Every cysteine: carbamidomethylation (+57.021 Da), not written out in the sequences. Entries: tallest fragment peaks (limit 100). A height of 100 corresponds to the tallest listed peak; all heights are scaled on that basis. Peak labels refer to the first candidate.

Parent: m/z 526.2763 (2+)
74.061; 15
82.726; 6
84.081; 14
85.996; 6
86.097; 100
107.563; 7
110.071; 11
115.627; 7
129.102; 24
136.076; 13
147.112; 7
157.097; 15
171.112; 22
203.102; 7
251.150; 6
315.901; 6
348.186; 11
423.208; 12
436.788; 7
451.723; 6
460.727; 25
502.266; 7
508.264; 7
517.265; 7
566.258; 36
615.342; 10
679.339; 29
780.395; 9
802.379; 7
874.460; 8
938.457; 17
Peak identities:
m/z 86.097: imm. L/I
m/z 566.258: y5
m/z 679.339: y6
m/z 460.727: y9-H2O²⁺
m/z 129.102: y1-H2O
m/z 171.112: b2
m/z 938.457: y9
m/z 74.061: imm. T
m/z 84.081: imm. K-NH3
m/z 348.186: y3
m/z 615.342: y6-CH4SO
m/z 780.395: y7
m/z 874.460: y9-CH4SO
m/z 147.112: y1
m/z 203.102: int(TT)
m/z 517.265: p-H2O²⁺
Top candidate: IGTTLAM[+15.9949]NSK
Probability: 99%
Other candidates: n/a
Formula: C43H78N12O16S | Calculated monoisotopic mass: 1050.5379 Da | Error: +0.1 ppm | Matched intensity: 74% | Cleavages seen: 7 of 9 | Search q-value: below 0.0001 | Species: Bacillus atrophaeus | Measured neutral mass: 1050.538 Da | Order taken from the database: A6-M7, N8-S9

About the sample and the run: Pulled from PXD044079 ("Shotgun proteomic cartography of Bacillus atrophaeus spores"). Origin (species): Bacillus atrophaeus ATCC 9372. The sample: strain: ATCC 9372; material: spores; extract: SDS-PAGE single band, trypsin digest. Protein cleavage by trypsin. What were the spectra measured on? Q Exactive HF.